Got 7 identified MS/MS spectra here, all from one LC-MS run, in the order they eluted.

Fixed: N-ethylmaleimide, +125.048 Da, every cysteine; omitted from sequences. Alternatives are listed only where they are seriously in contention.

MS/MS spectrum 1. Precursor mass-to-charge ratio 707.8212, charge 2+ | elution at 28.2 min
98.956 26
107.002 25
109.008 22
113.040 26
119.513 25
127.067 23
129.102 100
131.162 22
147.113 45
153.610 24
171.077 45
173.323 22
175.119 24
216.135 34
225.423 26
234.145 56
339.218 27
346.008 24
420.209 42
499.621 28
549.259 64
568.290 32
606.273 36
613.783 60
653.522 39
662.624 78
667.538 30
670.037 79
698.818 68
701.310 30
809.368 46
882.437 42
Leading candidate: STESEKFGEGESK
Assignment confidence: very strong
Also possible: -
Monoisotopic mass: 1413.6260 Da | Protein: Drosophila dodeca-satellite protein 1 (Dp1, Q9U982) | Precursor neutral mass: 1413.628 Da
Explained peaks:
98.956 26 none
107.002 25 none
109.008 22 none
113.040 26 none
119.513 25 none
127.067 23 none
129.102 100 y1-H2O
131.162 22 none
147.113 45 y1
153.610 24 none
171.077 45 b2-H2O
173.323 22 none
175.119 24 none
216.135 34 y2-H2O
225.423 26 none
234.145 56 y2
339.218 27 none
346.008 24 none
420.209 42 y4
499.621 28 none
549.259 64 none
568.290 32 none
606.273 36 y6
613.783 60 y11^2
653.522 39 none
662.624 78 none
667.538 30 none
670.037 79 none
698.818 68 parent-H2O^2
701.310 30 none
809.368 46 b7
882.437 42 none

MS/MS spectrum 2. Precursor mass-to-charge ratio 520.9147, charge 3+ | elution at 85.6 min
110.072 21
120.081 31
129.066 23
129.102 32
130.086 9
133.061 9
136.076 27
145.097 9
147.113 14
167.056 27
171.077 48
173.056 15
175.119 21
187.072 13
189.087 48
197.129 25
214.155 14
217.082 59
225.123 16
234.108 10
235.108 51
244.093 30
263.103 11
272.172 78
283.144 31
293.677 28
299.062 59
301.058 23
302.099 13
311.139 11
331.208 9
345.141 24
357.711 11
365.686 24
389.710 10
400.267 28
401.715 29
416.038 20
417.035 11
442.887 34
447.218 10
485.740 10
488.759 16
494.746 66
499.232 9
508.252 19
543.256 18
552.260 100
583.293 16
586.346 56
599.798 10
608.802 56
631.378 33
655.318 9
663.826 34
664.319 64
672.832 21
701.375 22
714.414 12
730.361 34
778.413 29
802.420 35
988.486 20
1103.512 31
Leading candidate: TDQLDGETDWKPR
Assignment confidence: very strong
Also possible: -
Monoisotopic mass: 1559.7216 Da | Precursor neutral mass: 1559.722 Da
Explained peaks:
110.072 21 none
120.081 31 none
129.066 23 none
129.102 32 none
130.086 9 none
133.061 9 none
136.076 27 none
145.097 9 none
147.113 14 none
167.056 27 none
171.077 48 none
173.056 15 int DG
175.119 21 y1
187.072 13 int GE
189.087 48 a2
197.129 25 none
214.155 14 none
217.082 59 b2
225.123 16 none
234.108 10 none
235.108 51 none
244.093 30 int DQ
263.103 11 none
272.172 78 y2
283.144 31 none
293.677 28 y4^2
299.062 59 none
301.058 23 none
302.099 13 int DGE
311.139 11 none
331.208 9 none
345.141 24 b3
357.711 11 none
365.686 24 none
389.710 10 none
400.267 28 y3
401.715 29 y6^2
416.038 20 none
417.035 11 none
442.887 34 none
447.218 10 none
485.740 10 y8-H2O^2
488.759 16 none
494.746 66 y8^2
499.232 9 none
508.252 19 none
543.256 18 y9-H2O^2
552.260 100 y9^2
583.293 16 none
586.346 56 y4
599.798 10 y10-H2O^2
608.802 56 y10^2
631.378 33 none
655.318 9 none
663.826 34 y11-H2O^2
664.319 64 y11-NH3^2
672.832 21 y11^2
701.375 22 y5
714.414 12 none
730.361 34 none
778.413 29 none
802.420 35 y6
988.486 20 y8
1103.512 31 y9

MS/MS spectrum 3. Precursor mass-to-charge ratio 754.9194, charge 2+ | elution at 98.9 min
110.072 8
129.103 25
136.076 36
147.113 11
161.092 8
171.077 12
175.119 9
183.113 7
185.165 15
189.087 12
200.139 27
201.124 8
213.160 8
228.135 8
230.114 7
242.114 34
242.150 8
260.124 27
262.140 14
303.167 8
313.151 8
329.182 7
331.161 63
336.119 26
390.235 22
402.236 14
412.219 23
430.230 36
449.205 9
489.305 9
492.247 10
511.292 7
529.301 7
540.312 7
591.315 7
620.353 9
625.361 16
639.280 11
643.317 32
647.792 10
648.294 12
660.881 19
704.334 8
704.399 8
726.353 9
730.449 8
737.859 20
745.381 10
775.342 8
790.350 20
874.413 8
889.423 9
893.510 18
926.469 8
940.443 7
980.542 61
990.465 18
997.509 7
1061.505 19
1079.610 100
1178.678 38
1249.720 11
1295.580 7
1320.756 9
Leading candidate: TSAAVVSYQLVKDK
Assignment confidence: very strong
Also possible: -
Monoisotopic mass: 1507.8246 Da | Protein: Hypoxia up-regulated protein 1 (Grp170, O46067) | Precursor neutral mass: 1507.824 Da
Explained peaks:
110.072 8 none
129.103 25 y1-H2O
136.076 36 Imm-Y
147.113 11 y1
161.092 8 a2
171.077 12 b2-H2O
175.119 9 none
183.113 7 none
185.165 15 int LV-CO
189.087 12 b2
200.139 27 none
201.124 8 none
213.160 8 int LV
228.135 8 none
230.114 7 int SAA
242.114 34 b3-H2O
242.150 8 int QL
260.124 27 b3
262.140 14 y2
303.167 8 a4
313.151 8 b4-H2O
329.182 7 int SAAV
331.161 63 b4
336.119 26 none
390.235 22 y3
402.236 14 a5
412.219 23 b5-H2O
430.230 36 b5
449.205 9 none
489.305 9 y4
492.247 10 int SYQL
511.292 7 b6-H2O
529.301 7 b6
540.312 7 y9^2
591.315 7 none
620.353 9 none
625.361 16 y11^2
639.280 11 none
643.317 32 none
647.792 10 none
648.294 12 none
660.881 19 y12^2
704.334 8 none
704.399 8 y13^2
726.353 9 none
730.449 8 y6
737.859 20 none
745.381 10 none
775.342 8 none
790.350 20 none
874.413 8 none
889.423 9 none
893.510 18 y7
926.469 8 none
940.443 7 none
980.542 61 y8
990.465 18 none
997.509 7 none
1061.505 19 none
1079.610 100 y9
1178.678 38 y10
1249.720 11 y11
1295.580 7 none
1320.756 9 y12
Likely co-fragmented peptide: GDYLATVM[Oxidation]PEGANR (2+), giving 175.119 -> y1, 336.119 -> b3, 449.205 -> b4, 643.317 -> y6, 790.350 -> y7, 889.423 -> y8, 990.465 -> y9, 1061.505 -> y10

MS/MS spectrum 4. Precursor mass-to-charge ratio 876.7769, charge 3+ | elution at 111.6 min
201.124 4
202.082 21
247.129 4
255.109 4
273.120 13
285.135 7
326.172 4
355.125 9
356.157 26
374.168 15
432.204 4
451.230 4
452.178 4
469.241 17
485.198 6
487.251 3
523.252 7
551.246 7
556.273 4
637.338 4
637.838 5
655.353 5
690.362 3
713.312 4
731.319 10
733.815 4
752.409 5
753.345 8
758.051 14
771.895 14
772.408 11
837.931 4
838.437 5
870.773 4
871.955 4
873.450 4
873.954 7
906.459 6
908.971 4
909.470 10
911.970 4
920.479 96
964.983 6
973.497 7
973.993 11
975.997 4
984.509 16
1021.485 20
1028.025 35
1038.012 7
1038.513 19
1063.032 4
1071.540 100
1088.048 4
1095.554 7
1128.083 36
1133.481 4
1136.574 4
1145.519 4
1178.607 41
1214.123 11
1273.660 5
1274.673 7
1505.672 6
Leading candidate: NSATISSQPTVYQRPPEPQPQFR
Assignment confidence: very strong
Also possible: -
Monoisotopic mass: 2627.3092 Da | Protein: BcDNA.LD23634 (BcDNA.LD23634, Q9V3Y5) | Precursor neutral mass: 2627.309 Da
Explained peaks:
201.124 4 int IS
202.082 21 b2
247.129 4 none
255.109 4 b3-H2O
273.120 13 b3
285.135 7 none
326.172 4 none
355.125 9 none
356.157 26 b4-H2O
374.168 15 b4
432.204 4 none
451.230 4 y7^2
452.178 4 none
469.241 17 b5-H2O
485.198 6 none
487.251 3 b5
523.252 7 none
551.246 7 none
556.273 4 b6-H2O
637.338 4 none
637.838 5 none
655.353 5 none
690.362 3 y11^2
713.312 4 none
731.319 10 none
733.815 4 none
752.409 5 none
753.345 8 none
758.051 14 none
771.895 14 y12^2
772.408 11 y6
837.931 4 none
838.437 5 none
870.773 4 parent-H2O^3
871.955 4 y14^2
873.450 4 none
873.954 7 none
906.459 6 none
908.971 4 none
909.470 10 none
911.970 4 y15-NH3^2
920.479 96 y15^2
964.983 6 none
973.497 7 none
973.993 11 none
975.997 4 y16-NH3^2
984.509 16 y16^2
1021.485 20 none
1028.025 35 y17^2
1038.012 7 none
1038.513 19 none
1063.032 4 y18-NH3^2
1071.540 100 y18^2
1088.048 4 none
1095.554 7 y9
1128.083 36 y19^2
1133.481 4 none
1136.574 4 none
1145.519 4 none
1178.607 41 y20^2
1214.123 11 y21^2
1273.660 5 none
1274.673 7 none
1505.672 6 none

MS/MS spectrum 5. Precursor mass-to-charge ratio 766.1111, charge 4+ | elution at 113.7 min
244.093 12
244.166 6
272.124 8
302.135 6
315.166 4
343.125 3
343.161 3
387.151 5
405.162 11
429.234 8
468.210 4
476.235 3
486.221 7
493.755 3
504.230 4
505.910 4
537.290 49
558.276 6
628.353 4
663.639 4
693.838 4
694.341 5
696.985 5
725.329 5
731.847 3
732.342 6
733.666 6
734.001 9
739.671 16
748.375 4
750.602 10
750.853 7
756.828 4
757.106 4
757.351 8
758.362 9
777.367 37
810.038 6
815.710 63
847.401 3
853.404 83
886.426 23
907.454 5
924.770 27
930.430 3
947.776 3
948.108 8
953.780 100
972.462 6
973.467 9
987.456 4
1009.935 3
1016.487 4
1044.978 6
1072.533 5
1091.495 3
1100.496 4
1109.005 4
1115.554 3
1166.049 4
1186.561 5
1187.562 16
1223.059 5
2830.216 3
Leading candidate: TTSDVLDIQTEEVDERDEEASAPAERR
Assignment confidence: very strong
Also possible: -
Monoisotopic mass: 3060.4120 Da | Protein: Acinus, isoform A (Acn, Q9VJ12) | Precursor neutral mass: 3060.415 Da
Explained peaks:
244.093 12 none
244.166 6 none
272.124 8 b3-H2O
302.135 6 int SDV
315.166 4 none
343.125 3 none
343.161 3 none
387.151 5 b4-H2O
405.162 11 b4
429.234 8 y8^2
468.210 4 none
476.235 3 a5
486.221 7 b5-H2O
493.755 3 y9^2
504.230 4 b5
505.910 4 y13^3
537.290 49 none
558.276 6 y10^2
628.353 4 y5
663.639 4 none
693.838 4 y12^2
694.341 5 y12^2 M+1
696.985 5 y18^3
725.329 5 none
731.847 3 none
732.342 6 b7
733.666 6 none
734.001 9 none
739.671 16 y19^3
748.375 4 none
750.602 10 none
750.853 7 none
756.828 4 none
757.106 4 none
757.351 8 none
758.362 9 y13^2
777.367 37 y20^3
810.038 6 none
815.710 63 y21^3
847.401 3 none
853.404 83 y22^3
886.426 23 y23^3
907.454 5 none
924.770 27 y24^3
930.430 3 none
947.776 3 none
948.108 8 none
953.780 100 y25^3
972.462 6 none
973.467 9 none
987.456 4 y26^3
1009.935 3 none
1016.487 4 none
1044.978 6 y18^2
1072.533 5 none
1091.495 3 none
1100.496 4 y19-NH3^2
1109.005 4 y19^2
1115.554 3 y10
1166.049 4 none
1186.561 5 none
1187.562 16 none
1223.059 5 y21^2
2830.216 3 none

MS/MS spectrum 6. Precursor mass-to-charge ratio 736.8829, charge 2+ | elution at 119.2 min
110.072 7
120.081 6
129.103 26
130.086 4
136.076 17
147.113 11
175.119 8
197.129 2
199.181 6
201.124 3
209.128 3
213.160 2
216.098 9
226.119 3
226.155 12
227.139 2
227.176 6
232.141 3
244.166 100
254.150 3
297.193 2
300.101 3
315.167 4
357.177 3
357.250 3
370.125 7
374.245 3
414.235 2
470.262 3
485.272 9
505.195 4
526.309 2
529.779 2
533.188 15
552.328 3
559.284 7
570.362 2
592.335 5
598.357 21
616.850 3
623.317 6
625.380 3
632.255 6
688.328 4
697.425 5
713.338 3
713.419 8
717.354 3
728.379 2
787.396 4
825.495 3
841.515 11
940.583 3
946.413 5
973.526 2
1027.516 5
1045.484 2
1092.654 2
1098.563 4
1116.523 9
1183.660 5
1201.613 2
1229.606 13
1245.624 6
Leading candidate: [Gln->pyro-Glu]-QEEYVKGEVAIPK
Assignment confidence: very strong
Also possible: -
Monoisotopic mass: 1471.7559 Da | Protein: Zinc finger FYVE domain-containing protein (Sara, Q960V6) | Precursor neutral mass: 1471.751 Da
Explained peaks:
110.072 7 none
120.081 6 none
129.103 26 y1-H2O
130.086 4 y1-NH3
136.076 17 Imm-Y
147.113 11 y1
175.119 8 none
197.129 2 none
199.181 6 none
201.124 3 none
209.128 3 none
213.160 2 none
216.098 9 none
226.119 3 none
226.155 12 y2-H2O
227.139 2 y2-NH3
227.176 6 none
232.141 3 none
244.166 100 y2
254.150 3 none
297.193 2 none
300.101 3 none
315.167 4 int KGE
357.177 3 int GEVA
357.250 3 y3
370.125 7 b3
374.245 3 none
414.235 2 int VKGE
470.262 3 none
485.272 9 none
505.195 4 a4
526.309 2 none
529.779 2 none
533.188 15 b4
552.328 3 y10^2
559.284 7 none
570.362 2 none
592.335 5 none
598.357 21 none
616.850 3 y11^2
623.317 6 none
625.380 3 none
632.255 6 b5
688.328 4 none
697.425 5 none
713.338 3 none
713.419 8 y7
717.354 3 none
728.379 2 parent-NH3^2
787.396 4 none
825.495 3 none
841.515 11 y8
940.583 3 y9
946.413 5 b8
973.526 2 none
1027.516 5 none
1045.484 2 b9
1092.654 2 none
1098.563 4 none
1116.523 9 b10
1183.660 5 none
1201.613 2 a11
1229.606 13 b11
1245.624 6 none

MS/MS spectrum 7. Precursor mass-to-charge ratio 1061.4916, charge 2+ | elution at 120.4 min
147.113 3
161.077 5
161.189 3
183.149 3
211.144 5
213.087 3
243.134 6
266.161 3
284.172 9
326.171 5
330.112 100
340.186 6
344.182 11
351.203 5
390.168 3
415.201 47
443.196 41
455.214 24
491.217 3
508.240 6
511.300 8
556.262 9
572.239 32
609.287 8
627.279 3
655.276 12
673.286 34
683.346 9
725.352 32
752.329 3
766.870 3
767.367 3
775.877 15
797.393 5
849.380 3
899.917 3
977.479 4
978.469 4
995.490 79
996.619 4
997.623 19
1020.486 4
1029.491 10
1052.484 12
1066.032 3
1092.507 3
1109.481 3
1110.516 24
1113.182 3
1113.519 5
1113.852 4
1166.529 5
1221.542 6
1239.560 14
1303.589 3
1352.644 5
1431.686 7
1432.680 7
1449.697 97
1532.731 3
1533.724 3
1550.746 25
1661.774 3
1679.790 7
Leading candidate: [Gln->pyro-Glu]-QAM[Oxidation]IETPLEDPTNGDQVHK
Assignment confidence: very strong
Also possible: -
Monoisotopic mass: 2120.9684 Da | Protein: V-type proton ATPase subunit a (Vha100-1, Q9XZ10) | Precursor neutral mass: 2120.969 Da
Explained peaks:
147.113 3 y1
161.077 5 none
161.189 3 none
183.149 3 int PL-CO
211.144 5 int PL
213.087 3 int DP
243.134 6 int IE
266.161 3 y2-H2O
284.172 9 y2
326.171 5 int IET-H2O
330.112 100 b3
340.186 6 int PLE
344.182 11 int IET
351.203 5 none
390.168 3 int M[Oxidation]IE
415.201 47 a4
443.196 41 b4
455.214 24 int PLED
491.217 3 int M[Oxidation]IET
508.240 6 b5-CH4SO
511.300 8 y4
556.262 9 none
572.239 32 b5
609.287 8 b6-CH4SO
627.279 3 none
655.276 12 b6-H2O
673.286 34 b6
683.346 9 y6
725.352 32 y13^2
752.329 3 b7-H2O
766.870 3 y14-H2O^2
767.367 3 y14-NH3^2
775.877 15 y14^2
797.393 5 y7
849.380 3 none
899.917 3 none
977.479 4 y9-H2O
978.469 4 y9-NH3
995.490 79 y9
996.619 4 none
997.623 19 none
1020.486 4 none
1029.491 10 parent-CH4SO^2
1052.484 12 parent-H2O^2
1066.032 3 none
1092.507 3 y10-H2O
1109.481 3 b10-H2O
1110.516 24 y10
1113.182 3 none
1113.519 5 none
1113.852 4 none
1166.529 5 none
1221.542 6 y11-H2O
1239.560 14 y11
1303.589 3 none
1352.644 5 y12
1431.686 7 y13-H2O
1432.680 7 y13-NH3
1449.697 97 y13
1532.731 3 y14-H2O
1533.724 3 y14-NH3
1550.746 25 y14
1661.774 3 y15-H2O
1679.790 7 y15

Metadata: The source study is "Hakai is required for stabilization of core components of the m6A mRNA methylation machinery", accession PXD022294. The sample was taken from Drosophila melanogaster. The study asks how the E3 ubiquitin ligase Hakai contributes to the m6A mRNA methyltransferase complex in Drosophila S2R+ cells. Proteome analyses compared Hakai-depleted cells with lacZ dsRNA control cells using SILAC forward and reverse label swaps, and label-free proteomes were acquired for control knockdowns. The sample: strain: S2R+; material: cells; genotype: control knockdown (lacZ dsRNA). Protease: trypsin. Acquisition details: instrument Q Exactive Plus, fragmentation HCD.